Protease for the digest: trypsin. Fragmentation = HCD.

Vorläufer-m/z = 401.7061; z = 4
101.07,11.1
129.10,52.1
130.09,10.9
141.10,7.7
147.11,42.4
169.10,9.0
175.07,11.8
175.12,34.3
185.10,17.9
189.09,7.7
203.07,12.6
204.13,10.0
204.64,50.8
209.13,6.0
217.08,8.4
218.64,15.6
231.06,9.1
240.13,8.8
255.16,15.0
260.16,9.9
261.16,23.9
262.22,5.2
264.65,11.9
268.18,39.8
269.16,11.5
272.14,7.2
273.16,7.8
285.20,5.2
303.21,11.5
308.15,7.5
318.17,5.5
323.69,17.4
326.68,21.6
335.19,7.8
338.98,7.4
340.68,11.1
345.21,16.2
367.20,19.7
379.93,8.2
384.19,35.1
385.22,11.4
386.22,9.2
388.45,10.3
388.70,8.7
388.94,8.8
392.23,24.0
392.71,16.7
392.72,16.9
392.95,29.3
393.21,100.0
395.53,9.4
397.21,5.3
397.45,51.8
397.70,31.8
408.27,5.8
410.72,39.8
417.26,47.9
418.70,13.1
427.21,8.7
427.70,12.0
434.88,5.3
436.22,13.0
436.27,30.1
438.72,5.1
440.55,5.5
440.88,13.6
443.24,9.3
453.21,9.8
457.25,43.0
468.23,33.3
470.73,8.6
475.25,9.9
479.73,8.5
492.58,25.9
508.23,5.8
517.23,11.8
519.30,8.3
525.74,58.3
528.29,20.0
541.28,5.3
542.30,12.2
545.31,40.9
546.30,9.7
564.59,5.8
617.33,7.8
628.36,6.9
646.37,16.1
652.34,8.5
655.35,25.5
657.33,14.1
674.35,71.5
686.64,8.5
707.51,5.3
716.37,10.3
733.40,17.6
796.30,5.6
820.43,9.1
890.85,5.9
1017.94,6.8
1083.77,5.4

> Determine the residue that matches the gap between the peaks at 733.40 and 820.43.
Between the peaks lies a gap of 87.03, matching serine (S), for which the residue mass is 87.03.

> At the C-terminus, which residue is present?
Arginine, R.

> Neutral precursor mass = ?
1602.795 Da [(m/z − 1.00728) × 4].

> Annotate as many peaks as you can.
175.12	y1
303.21	y2
417.26	y3
209.13	y3(2+)
545.31	y4
273.16	y4(2+)
646.37	y5
323.69	y5(2+)
733.40	y6
367.20	y6(2+)
820.43	y7
410.72	y7(2+)
468.23	y8(2+)
525.74	y9(2+)
440.55	y12(3+)
492.58	y13(3+)
285.20	b2
335.19	b6(2+)
436.22	b8(2+)
479.73	b9(2+)
528.29	y4-NH3
264.65	y4-NH3(2+)
628.36	y5-H2O
716.37	y6-NH3
517.23	y9-NH3(2+)
268.18	b2-NH3
436.27	b4-NH3
218.64	b4-NH3(2+)
269.16	b5-NH3(2+)
652.34	b6-NH3
326.68	b6-NH3(2+)
384.19	b7-NH3(2+)
427.21	b8-H2O(2+)
427.70	b8-NH3(2+)
470.73	b9-H2O(2+)
397.21	prec-H2O(4+)
397.45	prec-NH3(4+)
141.10	int PA-CO
169.10	int PA
175.07	int SS
189.09	int ST
203.07	int DS
217.08	int TD
231.06	int DD
101.07	imm Q
397.70	prec-NH3(4+)+i

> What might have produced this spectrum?
  KRPATDDSSTQNKR (prob. 99%)

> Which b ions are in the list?
b2, b6, b8 and b9.

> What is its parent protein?
Cyclin-dependent kinase inhibitor 1B (CDKN1B, P46527), residues 153 to 166.